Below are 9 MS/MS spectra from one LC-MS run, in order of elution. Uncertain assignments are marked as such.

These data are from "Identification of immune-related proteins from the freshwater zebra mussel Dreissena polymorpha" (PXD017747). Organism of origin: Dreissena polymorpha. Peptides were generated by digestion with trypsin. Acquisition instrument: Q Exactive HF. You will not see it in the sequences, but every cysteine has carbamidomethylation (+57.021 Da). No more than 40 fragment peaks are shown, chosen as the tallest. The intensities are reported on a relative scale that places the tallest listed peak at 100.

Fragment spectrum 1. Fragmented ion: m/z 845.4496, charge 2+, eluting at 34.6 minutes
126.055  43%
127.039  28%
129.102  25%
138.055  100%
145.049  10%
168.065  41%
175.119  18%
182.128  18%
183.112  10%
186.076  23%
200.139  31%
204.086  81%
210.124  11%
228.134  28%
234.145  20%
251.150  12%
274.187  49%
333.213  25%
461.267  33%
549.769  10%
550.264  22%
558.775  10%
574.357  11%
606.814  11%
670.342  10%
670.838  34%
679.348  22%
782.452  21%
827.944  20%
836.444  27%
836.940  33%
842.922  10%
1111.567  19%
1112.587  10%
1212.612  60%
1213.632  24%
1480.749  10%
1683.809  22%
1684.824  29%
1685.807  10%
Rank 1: QVLHTVDDHAIQVSK
P(correct): 0.99
Competing matches: none
Monoisotopic mass: 1688.8846 Da
Bonds covered: 8 of 14
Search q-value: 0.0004
Explained peaks: y1-H2O = 129.102, a2 = 200.139, b2-H2O = 210.124, b2 = 228.134, y2 = 234.145, int. LH = 251.150, y3 = 333.213, y4 = 461.267, b10-H2O^2 = 549.769, b10-NH3^2 = 550.264, b10^2 = 558.775, y5 = 574.357, y11^2 = 606.814, b12-H2O^2 = 670.342, b12-NH3^2 = 670.838, b12^2 = 679.348, y7 = 782.452, precursor-H2O^2 = 836.444, precursor-NH3^2 = 836.940, y10 = 1111.567, y11 = 1212.612

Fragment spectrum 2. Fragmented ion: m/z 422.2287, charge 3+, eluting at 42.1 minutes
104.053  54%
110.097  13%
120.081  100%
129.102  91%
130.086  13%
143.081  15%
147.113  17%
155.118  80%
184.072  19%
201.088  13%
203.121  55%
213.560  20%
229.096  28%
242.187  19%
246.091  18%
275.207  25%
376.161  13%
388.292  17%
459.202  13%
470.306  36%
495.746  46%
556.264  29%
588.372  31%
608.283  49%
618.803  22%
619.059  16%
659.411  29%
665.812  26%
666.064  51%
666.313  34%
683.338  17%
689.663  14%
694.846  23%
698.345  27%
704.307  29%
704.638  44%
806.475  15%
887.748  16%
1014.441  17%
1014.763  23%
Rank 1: VMNNFAAELKK
P(correct): 0.99
Competing matches: none
Monoisotopic mass: 1263.6645 Da
Bonds covered: 6 of 10
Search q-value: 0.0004
Explained peaks: immonium M = 104.053, immonium F = 120.081, y1-H2O = 129.102, y1-NH3 = 130.086, y1 = 147.113, a2 = 203.121, y2 = 275.207, int. NNF = 376.161, y3 = 388.292, b4 = 459.202, y5 = 588.372, y6 = 659.411, y7 = 806.475

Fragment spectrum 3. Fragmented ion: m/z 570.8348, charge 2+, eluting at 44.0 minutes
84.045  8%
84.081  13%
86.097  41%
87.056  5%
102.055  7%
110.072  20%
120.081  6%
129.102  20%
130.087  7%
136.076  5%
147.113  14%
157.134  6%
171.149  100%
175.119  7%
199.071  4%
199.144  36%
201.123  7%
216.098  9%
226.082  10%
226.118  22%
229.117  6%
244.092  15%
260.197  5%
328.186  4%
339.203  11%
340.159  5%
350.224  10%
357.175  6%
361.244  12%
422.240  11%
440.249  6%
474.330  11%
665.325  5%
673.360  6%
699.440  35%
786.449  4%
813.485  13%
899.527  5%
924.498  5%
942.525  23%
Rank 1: VVENPQLTIK
P(correct): 0.99
Competing matches: none
Monoisotopic mass: 1139.6550 Da
Bonds covered: 7 of 9
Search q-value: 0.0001
Explained peaks: immonium E-H2O = 84.045, immonium K-NH3 = 84.081, immonium L/I = 86.097, immonium N = 87.056, immonium E = 102.055, y1-H2O = 129.102, y1-NH3 = 130.087, y1 = 147.113, a2 = 171.149, b2 = 199.144, int. VE-CO = 201.123, int. EN-CO = 216.098, int. EN-H2O = 226.082, int. PQ = 226.118, int. VE = 229.117, int. EN = 244.092, y2 = 260.197, b3 = 328.186, int. PQL = 339.203, int. NPQ = 340.159, y6^2 = 350.224, y3 = 361.244, int. PQLT = 440.249, y4 = 474.330, y6 = 699.440, y7 = 813.485, y8 = 942.525

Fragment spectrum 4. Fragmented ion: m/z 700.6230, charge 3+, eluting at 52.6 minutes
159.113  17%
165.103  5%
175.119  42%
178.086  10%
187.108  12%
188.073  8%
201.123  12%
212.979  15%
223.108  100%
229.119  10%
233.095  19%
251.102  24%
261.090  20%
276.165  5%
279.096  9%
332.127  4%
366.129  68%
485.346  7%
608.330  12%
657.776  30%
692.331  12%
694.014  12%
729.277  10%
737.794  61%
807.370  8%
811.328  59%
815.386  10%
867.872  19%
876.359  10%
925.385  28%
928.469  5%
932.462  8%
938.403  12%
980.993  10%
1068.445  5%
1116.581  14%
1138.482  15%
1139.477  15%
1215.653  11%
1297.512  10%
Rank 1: SYDLFCGSGGYSAECRDR
P(correct): 0.90
Competing matches: none
Monoisotopic mass: 2098.8473 Da
Bonds covered: 6 of 17
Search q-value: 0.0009
Explained peaks: y1 = 175.119, int. DL-CO = 201.123, a2 = 223.108, int. DL = 229.119, b2-H2O = 233.095, b2 = 251.102, int. YD = 279.096, b3 = 366.129, y12^2 = 657.776, y13-NH3^2 = 729.277, y13^2 = 737.794, y14^2 = 811.328, y15^2 = 867.872, y7-NH3 = 876.359, y16^2 = 925.385, y12-NH3 = 1297.512

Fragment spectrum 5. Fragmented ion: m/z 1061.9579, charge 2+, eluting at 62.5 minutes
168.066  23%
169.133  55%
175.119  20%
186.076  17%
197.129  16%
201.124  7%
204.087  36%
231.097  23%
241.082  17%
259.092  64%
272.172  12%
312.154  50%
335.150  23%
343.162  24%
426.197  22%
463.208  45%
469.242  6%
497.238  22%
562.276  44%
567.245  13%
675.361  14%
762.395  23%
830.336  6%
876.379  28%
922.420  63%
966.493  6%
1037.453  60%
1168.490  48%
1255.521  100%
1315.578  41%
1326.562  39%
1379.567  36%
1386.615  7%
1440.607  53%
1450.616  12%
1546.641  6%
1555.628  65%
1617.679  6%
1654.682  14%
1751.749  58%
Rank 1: DLNVACAPNACAM[+15.9949]GMCVPR
P(correct): 0.65
Competing matches: DLNVACAPNACAMGM[+15.9949]CVPR (confidence 0.25)
The site of the modification is ambiguous.
Explained peaks for the first candidate: y1 = 175.119, a2 = 201.124, y2 = 272.172, b3 = 343.162, y12-CH4SO = 1315.578, y12 = 1379.567, y13-CH4SO = 1386.615, y13 = 1450.616, y14-CH4SO = 1546.641, y15-CH4SO = 1617.679

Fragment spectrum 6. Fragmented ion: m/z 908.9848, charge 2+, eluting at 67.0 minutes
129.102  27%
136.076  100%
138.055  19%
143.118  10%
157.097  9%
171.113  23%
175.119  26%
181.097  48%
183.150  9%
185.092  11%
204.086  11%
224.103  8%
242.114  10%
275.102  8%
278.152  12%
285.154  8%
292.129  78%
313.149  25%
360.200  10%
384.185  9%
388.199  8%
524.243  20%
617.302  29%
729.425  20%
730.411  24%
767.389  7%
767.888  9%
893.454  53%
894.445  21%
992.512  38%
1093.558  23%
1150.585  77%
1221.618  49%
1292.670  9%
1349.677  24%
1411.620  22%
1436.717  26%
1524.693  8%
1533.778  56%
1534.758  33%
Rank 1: GLLPSGAAGTVYIQENAR
P(correct): 0.99
Competing matches: none
Monoisotopic mass: 1815.9479 Da
Bonds covered: 13 of 17
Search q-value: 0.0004
Explained peaks: immonium Y = 136.076, a2 = 143.118, int. PS-CO = 157.097, b2 = 171.113, y1 = 175.119, int. PS = 185.092, int. PSG-H2O = 224.103, int. PSG = 242.114, int. PSGA = 313.149, y3 = 360.200, int. PSGAA = 384.185, y5 = 617.302, y15^2 = 767.389, y15^2 isotope = 767.888, y7 = 893.454, y8 = 992.512, y9 = 1093.558, y10 = 1150.585, y11 = 1221.618, y12 = 1292.670, y13 = 1349.677, y14 = 1436.717, y15 = 1533.778

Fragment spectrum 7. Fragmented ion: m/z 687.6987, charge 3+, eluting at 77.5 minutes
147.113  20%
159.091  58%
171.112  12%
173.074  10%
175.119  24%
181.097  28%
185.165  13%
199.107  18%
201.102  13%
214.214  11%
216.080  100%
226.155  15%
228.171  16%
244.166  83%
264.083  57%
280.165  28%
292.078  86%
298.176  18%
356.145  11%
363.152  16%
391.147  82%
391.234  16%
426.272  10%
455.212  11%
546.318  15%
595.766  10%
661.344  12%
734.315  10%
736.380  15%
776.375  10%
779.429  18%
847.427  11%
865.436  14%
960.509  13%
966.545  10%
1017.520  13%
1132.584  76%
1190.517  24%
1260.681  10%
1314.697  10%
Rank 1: CMVLPTVKPEEVSSLFPK
P(correct): 0.90
Competing matches: none
Monoisotopic mass: 2060.0686 Da
Bonds covered: 8 of 17
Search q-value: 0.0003
Explained peaks: y1 = 147.113, int. PT-CO = 171.112, int. PT-H2O = 181.097, int. PT = 199.107, y2-H2O = 226.155, int. VK = 228.171, y2 = 244.166, a2 = 264.083, int. PTV-H2O = 280.165, b2 = 292.078, int. PTV = 298.176, int. PEE = 356.145, a3 = 363.152, b3 = 391.147, y3 = 391.234, int. PTVK = 426.272, int. PEEV = 455.212, y14^2 = 779.429, y9-H2O = 1017.520, y10 = 1132.584, y11 = 1260.681

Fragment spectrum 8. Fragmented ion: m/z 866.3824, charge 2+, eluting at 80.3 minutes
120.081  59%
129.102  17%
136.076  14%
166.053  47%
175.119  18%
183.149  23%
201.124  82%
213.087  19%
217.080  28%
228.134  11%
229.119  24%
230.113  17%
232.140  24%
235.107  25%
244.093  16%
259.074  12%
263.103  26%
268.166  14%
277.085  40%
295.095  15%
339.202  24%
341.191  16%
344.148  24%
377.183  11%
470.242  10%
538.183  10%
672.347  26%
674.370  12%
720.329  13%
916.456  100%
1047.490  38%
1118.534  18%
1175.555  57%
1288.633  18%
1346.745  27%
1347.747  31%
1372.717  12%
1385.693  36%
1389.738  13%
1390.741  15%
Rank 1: FDFTQVNLTQNEEM[+15.9949]
P(correct): 0.90
Competing matches: none
Monoisotopic mass: 1730.7458 Da
Bonds covered: 4 of 13
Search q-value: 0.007
Explained peaks: immonium F = 120.081, y1 = 166.053, a2 = 235.107, b2 = 263.103, y2-H2O = 277.085, y2 = 295.095, int. FTQ = 377.183, y4 = 538.183, b6-H2O = 720.329

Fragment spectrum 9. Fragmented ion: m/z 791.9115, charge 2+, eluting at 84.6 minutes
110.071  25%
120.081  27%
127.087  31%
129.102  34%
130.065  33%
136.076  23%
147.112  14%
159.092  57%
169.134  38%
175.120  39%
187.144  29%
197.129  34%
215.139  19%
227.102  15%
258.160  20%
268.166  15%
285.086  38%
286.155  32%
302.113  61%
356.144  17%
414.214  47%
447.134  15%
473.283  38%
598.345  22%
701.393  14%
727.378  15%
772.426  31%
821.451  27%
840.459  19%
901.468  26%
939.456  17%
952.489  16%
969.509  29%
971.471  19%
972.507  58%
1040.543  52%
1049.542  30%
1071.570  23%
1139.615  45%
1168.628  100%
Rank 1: WDLPVAEALDLGQR
P(correct): 0.99
Competing matches: none
Monoisotopic mass: 1581.8151 Da
Bonds covered: 9 of 13
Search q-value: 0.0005
Explained peaks: immonium W = 159.092, y1 = 175.120, int. PVA = 268.166, y2-NH3 = 286.155, b2 = 302.113, y4 = 473.283, y6 = 701.393, y7 = 772.426, y8 = 901.468, y9 = 972.507, y10 = 1071.570, y11 = 1168.628